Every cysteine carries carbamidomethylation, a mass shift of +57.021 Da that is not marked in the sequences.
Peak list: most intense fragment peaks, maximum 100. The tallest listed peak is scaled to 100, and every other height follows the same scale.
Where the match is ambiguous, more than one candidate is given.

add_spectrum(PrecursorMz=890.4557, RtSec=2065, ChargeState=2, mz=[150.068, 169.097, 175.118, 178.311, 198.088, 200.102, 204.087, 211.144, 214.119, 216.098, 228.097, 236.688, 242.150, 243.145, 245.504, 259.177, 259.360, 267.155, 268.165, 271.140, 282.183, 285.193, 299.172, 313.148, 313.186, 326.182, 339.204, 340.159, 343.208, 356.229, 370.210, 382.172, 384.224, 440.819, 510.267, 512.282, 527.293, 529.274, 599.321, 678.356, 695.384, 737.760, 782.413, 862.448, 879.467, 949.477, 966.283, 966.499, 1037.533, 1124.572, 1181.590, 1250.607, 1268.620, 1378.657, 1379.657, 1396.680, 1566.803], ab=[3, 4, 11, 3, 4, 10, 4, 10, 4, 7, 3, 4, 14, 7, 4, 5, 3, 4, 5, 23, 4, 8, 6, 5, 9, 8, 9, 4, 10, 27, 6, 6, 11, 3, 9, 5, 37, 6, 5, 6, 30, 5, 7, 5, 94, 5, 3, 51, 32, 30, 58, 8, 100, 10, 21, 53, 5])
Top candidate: AAAGLQSGSASPSPAPSPAR
How sure: 99%
PTMs: none | Elemental formula: C74H122N24O27 | Calculated mass: 1778.8911 Da | Taxon: Zalophus californianus | Observed mass: 1778.897 Da | Residues the ladder does not order: P14-A15, P16-S17, P18-A19
Marked peaks:
169.097: internal PA
175.118: y1
198.088: internal QS-H2O
200.102: internal AAG
214.119: b3
216.098: internal QS
242.150: internal LQ
243.145: a4
271.140: b4
299.172: internal GLQ
313.186: internal AAGL
326.182: y3-NH3
343.208: y3
356.229: a5
370.210: internal AGLQ
384.224: b5
510.267: y5-NH3
512.282: b6
527.293: y5
599.321: b7
678.356: y7-NH3
695.384: y7
782.413: y8
862.448: y9-NH3
879.467: y9
949.477: y10-NH3
966.499: y10
1037.533: y11
1124.572: y12
1181.590: y13
1250.607: y14-H2O
1268.620: y14
1378.657: y15-H2O
1379.657: y15-NH3
1396.680: y15

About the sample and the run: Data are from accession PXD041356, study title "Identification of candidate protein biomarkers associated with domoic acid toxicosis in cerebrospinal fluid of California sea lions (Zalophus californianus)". The material is from Zalophus californianus. Sample conditions: material: cerebrospinal fluid; setting: stranded animals in rehabilitation, collected post-mortem. Proteins were digested with trypsin. The measurements were made on Orbitrap Fusion Lumos.